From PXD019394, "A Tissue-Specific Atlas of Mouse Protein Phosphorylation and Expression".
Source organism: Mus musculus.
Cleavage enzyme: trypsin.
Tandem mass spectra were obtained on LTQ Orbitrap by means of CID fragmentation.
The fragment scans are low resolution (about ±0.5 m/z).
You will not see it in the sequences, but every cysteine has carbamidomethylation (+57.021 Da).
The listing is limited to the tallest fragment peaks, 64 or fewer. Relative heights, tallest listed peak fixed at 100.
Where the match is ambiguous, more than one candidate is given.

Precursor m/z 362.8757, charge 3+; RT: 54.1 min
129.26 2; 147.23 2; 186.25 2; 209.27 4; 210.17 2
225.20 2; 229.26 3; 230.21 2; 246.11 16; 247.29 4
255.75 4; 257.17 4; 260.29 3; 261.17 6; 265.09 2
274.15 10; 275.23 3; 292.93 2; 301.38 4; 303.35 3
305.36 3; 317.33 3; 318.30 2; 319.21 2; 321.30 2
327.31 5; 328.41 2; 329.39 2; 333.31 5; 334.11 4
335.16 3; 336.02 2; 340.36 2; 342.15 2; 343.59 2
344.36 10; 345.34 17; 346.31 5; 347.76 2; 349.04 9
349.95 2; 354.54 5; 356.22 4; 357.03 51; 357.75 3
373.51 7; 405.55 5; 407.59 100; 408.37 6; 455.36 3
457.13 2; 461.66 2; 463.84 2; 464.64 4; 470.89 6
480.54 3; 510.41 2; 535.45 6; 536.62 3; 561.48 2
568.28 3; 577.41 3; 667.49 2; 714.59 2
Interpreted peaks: y1 at 147.23, y2 at 260.29, y4 at 510.41, y7^2+ at 407.59, b2 at 274.15, b5 at 577.41, a2 at 246.11, a3 at 345.34, b6-18^2+ or y6-18^2+ at 349.04, precursor-18^3+ at 357.03
Assignment: CIVGFHILK - 99%
PTMs: only the fixed ones; Share of listed intensity explained: 55%; Backbone bonds with an ion: 4 of 8; Neutral mass: 1085.605 Da; Order taken from the database: C1-I2, V3-F5, H6-I7